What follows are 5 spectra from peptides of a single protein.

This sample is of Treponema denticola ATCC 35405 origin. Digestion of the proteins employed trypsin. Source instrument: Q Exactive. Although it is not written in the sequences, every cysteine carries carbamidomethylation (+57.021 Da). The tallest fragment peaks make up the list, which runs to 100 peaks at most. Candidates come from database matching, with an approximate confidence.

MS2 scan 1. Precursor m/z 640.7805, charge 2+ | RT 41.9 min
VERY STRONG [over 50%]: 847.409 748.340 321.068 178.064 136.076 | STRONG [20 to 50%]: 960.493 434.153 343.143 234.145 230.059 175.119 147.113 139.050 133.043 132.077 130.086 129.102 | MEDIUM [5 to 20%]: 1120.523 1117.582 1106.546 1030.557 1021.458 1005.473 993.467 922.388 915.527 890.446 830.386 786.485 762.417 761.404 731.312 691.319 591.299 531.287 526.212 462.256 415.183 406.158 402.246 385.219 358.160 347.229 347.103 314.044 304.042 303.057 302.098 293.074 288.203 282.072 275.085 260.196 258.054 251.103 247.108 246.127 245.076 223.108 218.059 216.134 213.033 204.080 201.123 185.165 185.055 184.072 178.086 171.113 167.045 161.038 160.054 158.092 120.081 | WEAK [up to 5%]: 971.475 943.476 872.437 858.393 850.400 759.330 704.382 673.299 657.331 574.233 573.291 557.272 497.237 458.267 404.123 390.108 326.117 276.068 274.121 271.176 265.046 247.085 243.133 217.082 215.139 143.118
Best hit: CCIVGCENLR, 99%
Explained peaks:
a1 133.04
y1-NH3 158.09
y1 175.12
y2-NH3 271.18
y2 288.20
a2 293.07
b2-H2O 303.06
b2 321.07
GCE internal 347.10
y3-NH3 385.22
y3 402.25
CEN internal 404.12
a3 406.16
b3 434.15
y4 531.29
y5 691.32
y6-NH3 731.31
y6 748.34
y7-NH3 830.39
y7 847.41
y8 960.49
y9 1120.52

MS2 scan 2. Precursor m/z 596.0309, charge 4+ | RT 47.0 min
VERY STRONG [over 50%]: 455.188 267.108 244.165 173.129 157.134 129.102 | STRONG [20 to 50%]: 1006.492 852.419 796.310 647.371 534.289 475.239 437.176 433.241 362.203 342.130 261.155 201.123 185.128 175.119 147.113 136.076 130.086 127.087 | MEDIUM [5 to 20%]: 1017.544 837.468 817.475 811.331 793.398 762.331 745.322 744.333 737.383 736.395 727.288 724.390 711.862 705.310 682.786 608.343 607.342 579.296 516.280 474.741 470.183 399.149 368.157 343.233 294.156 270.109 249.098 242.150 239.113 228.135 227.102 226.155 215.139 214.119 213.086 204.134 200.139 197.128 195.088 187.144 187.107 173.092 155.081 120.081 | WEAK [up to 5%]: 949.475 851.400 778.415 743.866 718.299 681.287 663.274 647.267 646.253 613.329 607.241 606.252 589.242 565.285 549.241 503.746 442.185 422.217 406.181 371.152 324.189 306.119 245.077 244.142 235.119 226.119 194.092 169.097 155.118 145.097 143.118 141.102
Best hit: HETSPEDVGGM(+15.99)HAAEGILTATGGK, 99%
Explained peaks:
y1-H2O 129.10
y1-NH3 130.09
y1 147.11
y4-NH3++ 173.09
y2-NH3 187.11
y2 204.13
VGG internal 214.12
a2 239.11
b2-H2O 249.10
y3 261.16
b2 267.11
y7++ 324.19
PED internal 342.13
y4 362.20
b3 368.16
y5 433.24
b4-H2O 437.18
b4 455.19
y6-H2O 516.28
y6 534.29
y13++ 613.33
b12++ 647.27
y7 647.37
b6-H2O 663.27
b6 681.29
b13++ 682.79
b14++ 718.30
y16++ 743.87
y17++ 793.40
b7 796.31
b16++ 811.33
y9 817.48

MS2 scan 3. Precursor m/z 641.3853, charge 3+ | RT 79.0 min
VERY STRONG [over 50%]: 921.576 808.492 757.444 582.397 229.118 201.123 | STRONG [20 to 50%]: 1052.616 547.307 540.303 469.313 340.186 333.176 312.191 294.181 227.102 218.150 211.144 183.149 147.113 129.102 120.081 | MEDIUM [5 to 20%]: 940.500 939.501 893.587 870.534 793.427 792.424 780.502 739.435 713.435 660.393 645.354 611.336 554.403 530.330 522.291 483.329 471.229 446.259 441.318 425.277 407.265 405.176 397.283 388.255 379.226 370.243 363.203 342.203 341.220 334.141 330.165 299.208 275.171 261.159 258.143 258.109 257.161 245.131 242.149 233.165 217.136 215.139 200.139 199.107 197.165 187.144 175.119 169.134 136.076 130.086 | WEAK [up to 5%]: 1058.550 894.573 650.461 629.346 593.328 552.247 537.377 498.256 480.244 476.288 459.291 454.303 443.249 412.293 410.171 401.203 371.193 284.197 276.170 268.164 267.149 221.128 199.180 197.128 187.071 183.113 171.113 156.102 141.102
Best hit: KGIAVLPEIMIPLTIDAK, 99%
Explained peaks:
y1-H2O 129.10
y1-NH3 130.09
b3-H2O++ 141.10
y1 147.11
GI internal 171.11
LP-CO internal 183.15
DA internal 187.07
LT-CO internal 187.14
LT-H2O internal 197.13
PE-CO internal 199.11
y2-H2O 200.14
y2-NH3 201.12
LP internal 211.14
LT internal 215.14
IM-CO internal 217.14
y2 218.15
PE internal 227.10
ID internal 229.12
GIA internal 242.15
IM internal 245.13
IAV internal 284.20
PLT-H2O internal 294.18
b3 299.21
PLT internal 312.19
TID internal 330.17
y3 333.18
LPE internal 340.19
GIAV internal 341.22
b4 370.24
y7++ 379.23
IAVL internal 397.28
TIDA internal 401.20
IPLT internal 425.28
a5 441.32
LTID internal 443.25
y4 446.26
b5 469.31
PEIM internal 471.23
PLTID internal 540.30
y5 547.31
a6 554.40
b6 582.40
PLTIDA internal 611.34
y6 660.39
y7-H2O 739.44
y7 757.44
a8 780.50
b8 808.49
y8 870.53
a9 893.59
b9 921.58
b10 1052.62

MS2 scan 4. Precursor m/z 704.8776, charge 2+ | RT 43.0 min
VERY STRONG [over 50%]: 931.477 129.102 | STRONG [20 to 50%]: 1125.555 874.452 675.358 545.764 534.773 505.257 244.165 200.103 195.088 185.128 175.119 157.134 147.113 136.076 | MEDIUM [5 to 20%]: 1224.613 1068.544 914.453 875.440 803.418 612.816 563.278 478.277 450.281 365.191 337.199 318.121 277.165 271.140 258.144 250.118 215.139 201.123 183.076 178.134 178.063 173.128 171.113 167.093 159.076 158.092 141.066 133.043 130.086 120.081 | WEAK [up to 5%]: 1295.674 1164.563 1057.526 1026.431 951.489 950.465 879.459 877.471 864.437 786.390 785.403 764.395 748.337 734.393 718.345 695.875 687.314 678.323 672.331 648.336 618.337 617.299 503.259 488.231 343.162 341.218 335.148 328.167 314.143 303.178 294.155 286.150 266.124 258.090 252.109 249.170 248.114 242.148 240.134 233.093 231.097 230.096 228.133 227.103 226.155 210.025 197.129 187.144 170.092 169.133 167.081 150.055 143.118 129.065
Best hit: IAVGHGAQGIGLCR, 99%
Explained peaks:
GA internal 129.07
imm. C(cam) 133.04
AV-CO internal 143.12
a2 157.13
y1-NH3 158.09
GH-CO internal 167.09
AV internal 171.11
y1 175.12
b2 185.13
GH internal 195.09
AQ internal 200.10
AVG internal 228.13
GHG internal 252.11
HGA internal 266.12
VGH internal 294.16
GAQG internal 314.14
y2-NH3 318.12
y2 335.15
b4 341.22
AVGH internal 365.19
a5 450.28
b5 478.28
y4-NH3 488.23
y4 505.26
y10++ 534.77
y11++ 563.28
y12++ 612.82
y5 618.34
y13++ 648.34
y6 675.36
precursor-H2O++ 695.88
b8 734.39
y7-NH3 786.39
y7 803.42
y8 874.45
y9-NH3 914.45
y9 931.48
y10 1068.54
y11 1125.56
y12 1224.61
y13 1295.67

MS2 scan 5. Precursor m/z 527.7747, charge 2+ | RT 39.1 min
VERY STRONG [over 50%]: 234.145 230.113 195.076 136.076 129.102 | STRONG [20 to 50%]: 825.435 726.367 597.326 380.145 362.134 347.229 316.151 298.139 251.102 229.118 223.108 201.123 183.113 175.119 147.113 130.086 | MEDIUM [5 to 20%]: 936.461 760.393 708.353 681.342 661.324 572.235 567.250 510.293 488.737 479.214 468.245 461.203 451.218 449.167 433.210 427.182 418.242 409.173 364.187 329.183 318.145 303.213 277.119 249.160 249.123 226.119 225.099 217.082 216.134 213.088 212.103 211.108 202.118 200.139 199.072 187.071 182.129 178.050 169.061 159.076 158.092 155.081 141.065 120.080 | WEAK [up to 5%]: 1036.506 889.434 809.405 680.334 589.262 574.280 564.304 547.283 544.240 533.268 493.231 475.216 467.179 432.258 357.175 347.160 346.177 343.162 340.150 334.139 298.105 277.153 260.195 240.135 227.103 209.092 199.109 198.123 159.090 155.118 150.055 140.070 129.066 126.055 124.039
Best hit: TQVESYLSK, 99%
Explained peaks:
y1-H2O 129.10
y1-NH3 130.09
imm. Y 136.08
y1 147.11
a2 202.12
b2-H2O 212.10
b2-NH3 213.09
y2-H2O 216.13
b2 230.11
y2 234.15
VES-H2O internal 298.14
VES internal 316.15
b3 329.18
SYL-H2O internal 346.18
y3 347.23
QVE internal 357.18
ESY-H2O internal 362.13
SYL internal 364.19
ESY internal 380.15
SYLS internal 451.22
y8-H2O++ 468.25
VESY internal 479.21
ESYL internal 493.23
y4 510.29
y5 597.33
y6-H2O 708.35
y6 726.37
y7 825.44
y8-NH3 936.46

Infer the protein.
Pyruvate, phosphate dikinase (ppdK, Q73MK7).

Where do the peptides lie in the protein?
TQVESYLSK (69-77), HETSPEDVGGMHAAEGILTATGGK (446-469), CCIVGCENLR (483-492), IAVGHGAQGIGLCR (565-578), KGIAVLPEIMIPLTIDAK (712-729).

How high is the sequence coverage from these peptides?
Covered: 75 of 933 residues = 8%.